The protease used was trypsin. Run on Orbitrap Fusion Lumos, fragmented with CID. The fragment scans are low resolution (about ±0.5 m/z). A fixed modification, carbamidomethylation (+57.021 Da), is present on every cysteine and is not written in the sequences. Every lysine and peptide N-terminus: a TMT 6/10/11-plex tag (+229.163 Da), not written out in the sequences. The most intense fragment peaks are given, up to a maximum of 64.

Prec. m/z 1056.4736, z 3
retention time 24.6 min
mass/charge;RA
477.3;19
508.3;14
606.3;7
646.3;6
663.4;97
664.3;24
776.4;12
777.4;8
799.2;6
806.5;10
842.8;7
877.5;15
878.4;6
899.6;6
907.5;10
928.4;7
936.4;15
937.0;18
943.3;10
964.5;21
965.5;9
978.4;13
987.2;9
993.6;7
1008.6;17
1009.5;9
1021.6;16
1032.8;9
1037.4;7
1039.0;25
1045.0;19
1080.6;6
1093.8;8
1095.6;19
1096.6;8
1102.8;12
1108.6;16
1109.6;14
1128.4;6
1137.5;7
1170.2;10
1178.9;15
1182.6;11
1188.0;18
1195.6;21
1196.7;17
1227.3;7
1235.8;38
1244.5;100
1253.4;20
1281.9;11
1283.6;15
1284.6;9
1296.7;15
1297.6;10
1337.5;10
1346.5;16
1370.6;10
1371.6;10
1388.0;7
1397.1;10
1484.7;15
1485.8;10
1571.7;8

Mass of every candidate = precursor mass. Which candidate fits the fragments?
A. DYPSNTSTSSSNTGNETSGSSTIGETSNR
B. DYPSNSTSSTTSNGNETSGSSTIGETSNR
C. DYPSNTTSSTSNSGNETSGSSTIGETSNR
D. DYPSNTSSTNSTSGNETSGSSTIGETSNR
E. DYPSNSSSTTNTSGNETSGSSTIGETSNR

The answer is C. The b and y ion matches total 19 for A, 16 for B, 27 for C, 20 for D and 16 for E.

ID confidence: near certain
What each peak is: 477.3 y(4), 606.3 y(5), 663.4 y(6), 776.4 y(7), 877.5 y(8), 964.5 y(9), 1108.6 y(11), 1195.6 y(12), 1296.7 y(13), 799.2 y(16)(2+), 842.8 y(17)(2+), 899.6 y(18)(2+), 943.3 y(19)(2+), 993.6 y(20)(2+), 1037.4 y(21)(2+), 1080.6 y(22)(2+), 508.3 b(2), 806.5 b(5), 907.5 b(6), 1008.6 b(7), 1095.6 b(8), 1182.6 b(9), 1283.6 b(10), 1370.6 b(11), 1484.7 b(12), 1571.7 b(13), 936.4 b(16)(2+), 987.2 b(17)(2+), 1102.8 b(20)(2+), 1253.4 b(23)(2+), 1281.9 b(24)(2+), 1346.5 b(25)(2+), 646.3 y(6)-17, 1021.6 b(18)-18(2+), 1244.5 b(23)-18(2+), 664.3 y(6) 13C, 777.4 y(7) 13C, 878.4 y(8) 13C, 965.5 y(9) 13C, 1009.5 b(7) 13C, 1096.6 b(8) 13C, 1109.6 y(11) 13C, 1284.6 b(10) 13C, 1297.6 y(13) 13C, 1371.6 b(11) 13C, 1485.8 b(12) 13C